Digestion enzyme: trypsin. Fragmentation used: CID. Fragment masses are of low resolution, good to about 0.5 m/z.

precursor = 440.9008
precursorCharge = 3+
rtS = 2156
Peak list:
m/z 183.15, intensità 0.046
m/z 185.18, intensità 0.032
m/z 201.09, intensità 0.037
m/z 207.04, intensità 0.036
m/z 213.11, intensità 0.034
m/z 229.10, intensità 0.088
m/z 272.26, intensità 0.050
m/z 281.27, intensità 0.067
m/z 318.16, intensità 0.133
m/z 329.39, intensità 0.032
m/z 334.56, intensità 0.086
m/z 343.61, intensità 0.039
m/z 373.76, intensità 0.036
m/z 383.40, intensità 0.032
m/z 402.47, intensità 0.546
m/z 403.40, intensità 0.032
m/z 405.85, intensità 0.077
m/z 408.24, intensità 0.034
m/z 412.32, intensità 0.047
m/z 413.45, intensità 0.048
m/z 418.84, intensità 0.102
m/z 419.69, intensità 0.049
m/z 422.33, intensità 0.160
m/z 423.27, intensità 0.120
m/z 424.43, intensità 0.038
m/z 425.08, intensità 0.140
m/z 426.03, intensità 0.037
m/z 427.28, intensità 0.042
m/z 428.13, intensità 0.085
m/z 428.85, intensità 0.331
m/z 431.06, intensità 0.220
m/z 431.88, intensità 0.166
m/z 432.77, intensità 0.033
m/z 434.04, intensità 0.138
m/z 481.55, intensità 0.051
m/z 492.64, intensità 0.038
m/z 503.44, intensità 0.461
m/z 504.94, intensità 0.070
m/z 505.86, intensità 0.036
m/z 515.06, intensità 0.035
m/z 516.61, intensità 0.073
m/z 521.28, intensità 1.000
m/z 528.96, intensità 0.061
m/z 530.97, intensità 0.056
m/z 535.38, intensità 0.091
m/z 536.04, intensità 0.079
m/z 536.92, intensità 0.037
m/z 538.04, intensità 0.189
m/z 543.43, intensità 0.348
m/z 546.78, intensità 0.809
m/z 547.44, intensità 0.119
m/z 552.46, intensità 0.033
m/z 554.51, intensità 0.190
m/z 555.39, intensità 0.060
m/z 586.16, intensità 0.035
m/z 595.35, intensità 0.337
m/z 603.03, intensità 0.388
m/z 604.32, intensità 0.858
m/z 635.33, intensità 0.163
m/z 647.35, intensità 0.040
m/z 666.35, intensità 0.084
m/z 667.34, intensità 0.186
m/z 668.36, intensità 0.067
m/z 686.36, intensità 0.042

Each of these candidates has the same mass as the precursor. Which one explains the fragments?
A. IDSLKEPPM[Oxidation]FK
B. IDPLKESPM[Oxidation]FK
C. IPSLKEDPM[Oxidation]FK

A; IDSLKEPPM[Oxidation]FK.

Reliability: 99%
Fragment assignments:
538.04,y4
635.33,y5
318.16,y5²⁺
503.44,y8²⁺
546.78,y9²⁺
604.32,y10²⁺
229.10,b2
686.36,b6
334.56,b6-H2O²⁺
201.09,a2